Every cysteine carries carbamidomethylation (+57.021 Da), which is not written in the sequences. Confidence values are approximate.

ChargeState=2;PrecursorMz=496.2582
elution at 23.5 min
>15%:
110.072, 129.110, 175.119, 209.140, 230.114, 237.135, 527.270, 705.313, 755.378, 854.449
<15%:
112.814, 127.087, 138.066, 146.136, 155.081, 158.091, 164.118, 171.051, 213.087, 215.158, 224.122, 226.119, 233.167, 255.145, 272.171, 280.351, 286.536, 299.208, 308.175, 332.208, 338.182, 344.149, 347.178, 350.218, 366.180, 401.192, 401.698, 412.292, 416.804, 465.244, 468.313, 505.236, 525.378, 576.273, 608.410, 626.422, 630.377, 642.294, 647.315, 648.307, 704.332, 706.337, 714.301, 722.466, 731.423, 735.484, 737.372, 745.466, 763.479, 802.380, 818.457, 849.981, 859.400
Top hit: HVIDHSGAR
Estimated confidence: near certain, 99%
Alternatives: n/a
Formula: C41H66N16O13; Precursor mass error: +2.3 ppm; Intensity explained: 54%; Cleavages seen: 5 of 8; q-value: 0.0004; Protein match: Tubulin-folding cofactor B (TBCB, Q99426); Position in protein: 86-94; Neutral mass: 990.502 Da
Ions assigned:
mz,ion
110.072,imm H
158.091,y(1)-17
175.119,y(1)
209.140,a(2)
224.122,b(4)-18^2
237.135,b(2)
332.208,b(3)-18
350.218,b(3)
366.180,internal-IDH
465.244,b(4)
527.270,y(5)
642.294,y(6)
737.372,y(7)-18
755.378,y(7)
854.449,y(8)

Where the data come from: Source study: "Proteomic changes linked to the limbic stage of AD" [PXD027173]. The origin of the sample is Homo sapiens. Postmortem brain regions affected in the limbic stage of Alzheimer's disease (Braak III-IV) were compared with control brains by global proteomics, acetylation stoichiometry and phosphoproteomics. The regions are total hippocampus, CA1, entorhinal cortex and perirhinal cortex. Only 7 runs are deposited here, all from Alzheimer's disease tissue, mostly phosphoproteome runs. Sample details: material: brain tissue, entorhinal cortex; clinical group: Alzheimer's disease (Braak stage III-IV); extract: NAS-d3 chemical acetylation, unenriched peptides (global proteome and acetylome). The proteins had been digested by trypsin. Note that the data were acquired on Q Exactive HF with HCD fragmentation.